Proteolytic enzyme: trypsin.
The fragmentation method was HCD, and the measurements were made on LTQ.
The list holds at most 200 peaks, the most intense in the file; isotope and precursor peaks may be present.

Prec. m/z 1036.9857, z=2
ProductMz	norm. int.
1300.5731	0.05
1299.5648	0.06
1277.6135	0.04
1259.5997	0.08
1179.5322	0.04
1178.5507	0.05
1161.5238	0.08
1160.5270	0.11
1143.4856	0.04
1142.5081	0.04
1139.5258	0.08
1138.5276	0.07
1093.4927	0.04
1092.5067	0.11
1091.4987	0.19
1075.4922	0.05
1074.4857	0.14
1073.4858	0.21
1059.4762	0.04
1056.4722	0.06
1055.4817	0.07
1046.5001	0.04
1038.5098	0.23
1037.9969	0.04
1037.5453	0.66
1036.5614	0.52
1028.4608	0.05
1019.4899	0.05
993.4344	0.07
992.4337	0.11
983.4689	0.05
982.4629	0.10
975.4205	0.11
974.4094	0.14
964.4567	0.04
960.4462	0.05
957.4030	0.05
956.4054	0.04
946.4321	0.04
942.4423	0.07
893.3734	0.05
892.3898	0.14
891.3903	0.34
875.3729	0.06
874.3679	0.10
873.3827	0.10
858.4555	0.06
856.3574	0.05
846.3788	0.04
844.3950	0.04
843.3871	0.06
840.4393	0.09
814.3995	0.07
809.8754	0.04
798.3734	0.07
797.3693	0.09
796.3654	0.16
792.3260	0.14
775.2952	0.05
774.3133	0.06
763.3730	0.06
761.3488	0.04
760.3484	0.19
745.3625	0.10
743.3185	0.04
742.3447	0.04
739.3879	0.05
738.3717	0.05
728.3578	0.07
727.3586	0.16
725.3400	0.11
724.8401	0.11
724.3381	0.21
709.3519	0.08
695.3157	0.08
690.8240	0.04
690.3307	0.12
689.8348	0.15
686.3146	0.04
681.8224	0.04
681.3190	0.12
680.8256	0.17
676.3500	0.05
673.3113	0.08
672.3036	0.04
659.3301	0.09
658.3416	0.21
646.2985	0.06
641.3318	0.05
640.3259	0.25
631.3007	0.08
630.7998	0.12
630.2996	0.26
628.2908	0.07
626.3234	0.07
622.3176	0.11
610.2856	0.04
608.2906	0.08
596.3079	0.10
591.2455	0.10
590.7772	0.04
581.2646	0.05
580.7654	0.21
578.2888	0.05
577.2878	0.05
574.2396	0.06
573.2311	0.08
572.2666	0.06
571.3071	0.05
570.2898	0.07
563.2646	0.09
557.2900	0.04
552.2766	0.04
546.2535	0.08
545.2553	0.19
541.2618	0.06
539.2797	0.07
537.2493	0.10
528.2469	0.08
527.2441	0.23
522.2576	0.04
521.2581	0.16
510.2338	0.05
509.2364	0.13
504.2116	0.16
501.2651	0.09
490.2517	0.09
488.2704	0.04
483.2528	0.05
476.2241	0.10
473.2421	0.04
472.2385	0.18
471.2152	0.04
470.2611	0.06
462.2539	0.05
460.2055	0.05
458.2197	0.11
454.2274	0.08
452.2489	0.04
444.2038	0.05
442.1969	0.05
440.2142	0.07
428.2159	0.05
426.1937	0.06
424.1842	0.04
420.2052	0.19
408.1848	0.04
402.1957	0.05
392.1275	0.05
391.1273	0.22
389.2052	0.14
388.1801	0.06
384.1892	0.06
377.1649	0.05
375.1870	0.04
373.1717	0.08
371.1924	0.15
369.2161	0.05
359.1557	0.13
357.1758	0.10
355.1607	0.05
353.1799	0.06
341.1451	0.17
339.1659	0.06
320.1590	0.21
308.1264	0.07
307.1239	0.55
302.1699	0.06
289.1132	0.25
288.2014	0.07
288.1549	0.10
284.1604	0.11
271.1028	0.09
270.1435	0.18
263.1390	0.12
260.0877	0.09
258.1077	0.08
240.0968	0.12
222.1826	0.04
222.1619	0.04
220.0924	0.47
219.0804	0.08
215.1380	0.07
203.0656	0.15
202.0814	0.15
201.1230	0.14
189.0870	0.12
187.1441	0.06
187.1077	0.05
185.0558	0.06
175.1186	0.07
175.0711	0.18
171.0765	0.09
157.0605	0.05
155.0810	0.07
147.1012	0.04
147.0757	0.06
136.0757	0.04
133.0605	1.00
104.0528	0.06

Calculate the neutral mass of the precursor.
Neutral mass: 2071.957 Da; formula: (m/z − 1.00728) × 2.

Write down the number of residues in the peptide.
The peptide has 21 residues.

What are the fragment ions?
immonium M 104.0528 | y1 133.0605 | SS-CO internal 147.0757 | SS-H2O internal 157.0605 | TS-H2O internal 171.0765 | SS internal 175.0711 | VS internal 187.1077 | TI-CO internal 187.1441 | TS internal 189.0870 | LS internal 201.1230 | y2-H2O 202.0814 | y2-NH3 203.0656 | TI internal 215.1380 | b2 219.0804 | y2 220.0924 | SGD internal 260.0877 | LSS-H2O internal 270.1435 | STI-H2O internal 284.1604 | LSS internal 288.1549 | y3-H2O 289.1132 | STI internal 302.1699 | y3 307.1239 | y3 isotope 308.1264 | SGDL internal 373.1717 | SVTS internal 375.1870 | TSST internal 377.1649 | SSNV internal 388.1801 | SSTI internal 389.2052 | b4 391.1273 | b4 isotope 392.1275 | y4-H2O 402.1957 | y4 420.2052 | b5 504.2116 | y5 521.2581 | y5 isotope 522.2576 | b6-H2O 573.2311 | b6-H2O isotope 574.2396 | b6 591.2455 | y6 608.2906 | y7 695.3157 | b8-H2O 774.3133 | b8-NH3 775.2952 | b8 792.3260 | y8 796.3654 | y8 isotope 797.3693 | y8 2nd isotope 798.3734 | b9-H2O 873.3827 | b9-NH3 874.3679 | b9-NH3 isotope 875.3729 | b9 891.3903 | b9 isotope 892.3898 | y10-H2O 964.4567 | b10-H2O 974.4094 | b10-H2O isotope 975.4205 | y10 982.4629 | y10 isotope 983.4689 | b10 992.4337 | b10 isotope 993.4344 | prec-NH3^2+ 1028.4608 | b11-H2O 1073.4858 | b11-H2O isotope 1074.4857 | b11-H2O 2nd isotope 1075.4922 | b11 1091.4987 | b11 isotope 1092.5067 | b12-H2O 1160.5270 | b12-H2O isotope 1161.5238 | b12 1178.5507 | b13-H2O 1259.5997 | b13 1277.6135

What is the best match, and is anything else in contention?
MSGDLSSNVTVSVTSSTISSN
ID confidence: very strong

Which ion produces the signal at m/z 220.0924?
The identity of the m/z 220.0924 peak is y2: the last 2 residues (SN), charge 1+.

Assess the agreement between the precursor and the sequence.
The theoretical value, m/z 1036.9862, yields a relative error of -0.5 ppm.

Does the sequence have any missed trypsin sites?
Count: 0.